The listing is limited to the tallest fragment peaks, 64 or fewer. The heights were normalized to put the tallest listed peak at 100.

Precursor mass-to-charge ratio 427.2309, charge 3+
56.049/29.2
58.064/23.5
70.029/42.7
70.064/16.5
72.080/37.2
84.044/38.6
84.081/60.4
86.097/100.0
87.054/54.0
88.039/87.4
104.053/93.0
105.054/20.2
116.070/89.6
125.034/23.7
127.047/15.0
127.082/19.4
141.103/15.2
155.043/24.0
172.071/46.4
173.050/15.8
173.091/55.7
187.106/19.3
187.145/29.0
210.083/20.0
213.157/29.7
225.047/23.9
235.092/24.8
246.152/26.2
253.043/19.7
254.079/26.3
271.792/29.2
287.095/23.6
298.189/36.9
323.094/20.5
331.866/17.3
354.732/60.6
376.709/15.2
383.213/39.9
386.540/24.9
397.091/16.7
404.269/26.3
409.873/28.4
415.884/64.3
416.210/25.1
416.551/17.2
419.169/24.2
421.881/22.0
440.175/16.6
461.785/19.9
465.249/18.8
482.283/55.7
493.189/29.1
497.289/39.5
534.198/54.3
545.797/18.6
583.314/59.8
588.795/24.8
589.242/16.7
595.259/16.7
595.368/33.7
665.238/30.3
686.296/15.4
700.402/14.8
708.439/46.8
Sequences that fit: {"NGDADVILVHAR": 0.99}
Modifications: none
Formula: C54H90N18O18
Neutral mass: 1278.671 Da
Order not shown by the fragments: A11-R12
Peak labels: imm V 72.080; imm L/I 86.097; a1 87.054; imm D 88.039; b2-NH3 155.043; b2 172.071; y2 246.152; b3 287.095; y5++ 298.189; y9+++ 331.866; y6++ 354.732; y3 383.213; y7++ 404.269; y8++ 461.785; y4-NH3 465.249; y4 482.283; y9++ 497.289; y10-H2O++ 545.797; y11++ 583.314; y5 595.368; y6 708.439

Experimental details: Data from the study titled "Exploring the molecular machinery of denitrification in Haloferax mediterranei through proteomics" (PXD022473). The sample under study is from Haloferax mediterranei ATCC 33500. The sample: strain: R-4 (ATCC 33500); material: membrane fraction (detergent micelles); genotype: wild type; treatment: anaerobic with 50 mM nitrate (denitrifying); time: 6 days anaerobic incubation; medium: 20% salt water with 0.5% yeast extract; extract: Triton X-100 solubilised membrane proteins; method: reversed-phase peptide LC, positive ESI QTOF, Auto MS/MS. enzyme=trypsin. Fragmentation technique: CID.